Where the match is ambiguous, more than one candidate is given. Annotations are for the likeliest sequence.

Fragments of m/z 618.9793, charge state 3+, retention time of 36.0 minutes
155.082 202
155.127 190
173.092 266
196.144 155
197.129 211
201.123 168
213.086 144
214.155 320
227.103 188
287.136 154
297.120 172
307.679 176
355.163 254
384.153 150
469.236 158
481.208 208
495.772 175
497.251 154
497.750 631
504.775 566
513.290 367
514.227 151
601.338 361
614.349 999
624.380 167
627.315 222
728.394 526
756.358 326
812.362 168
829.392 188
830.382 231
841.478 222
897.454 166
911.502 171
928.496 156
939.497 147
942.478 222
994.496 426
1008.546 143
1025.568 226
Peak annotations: 614.349 y(5), 307.679 y(5)++, 728.394 y(6) +N, 841.478 y(7) +L, 928.496 y(8) +S, 1025.568 y(9) +P, 513.290 y(9)++, 1008.546 y(9)-NH3, 504.775 y(9)-NH3++, 297.120 b(3)-H2O, 384.153 b(4)-H2O, 812.362 b(7)-H2O, 173.092 a(2), 287.136 a(3), 201.123 internal SL, 213.086 internal DP, 227.103 internal PE, 355.163 internal PEQ
Hits:
1) EANSK[GG]ADPSLNPEQLK, 0.90
Chemical formula: C77H127N23O30; Bond coverage: 5 of 15; Species: Homo sapiens; Precursor neutral mass: 1853.916 Da; Residues the ladder does not order: E1-D7, P12-K16

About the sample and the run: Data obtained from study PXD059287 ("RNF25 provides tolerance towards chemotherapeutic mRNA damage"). Sample organism: Homo sapiens. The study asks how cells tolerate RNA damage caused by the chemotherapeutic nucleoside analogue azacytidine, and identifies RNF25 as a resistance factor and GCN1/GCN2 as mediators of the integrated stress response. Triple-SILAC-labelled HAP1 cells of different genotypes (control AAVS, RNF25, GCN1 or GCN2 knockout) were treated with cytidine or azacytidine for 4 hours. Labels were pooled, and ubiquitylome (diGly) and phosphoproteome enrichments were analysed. Recorded for this sample: strain: HAP1; material: cells; dose: 5 µM; time: 4 hours; extract: diGly (ubiquitin remnant) peptide enrichment. Cleaved with trypsin. Mass spectrometer: Q Exactive Plus. Fragmentation method: HCD.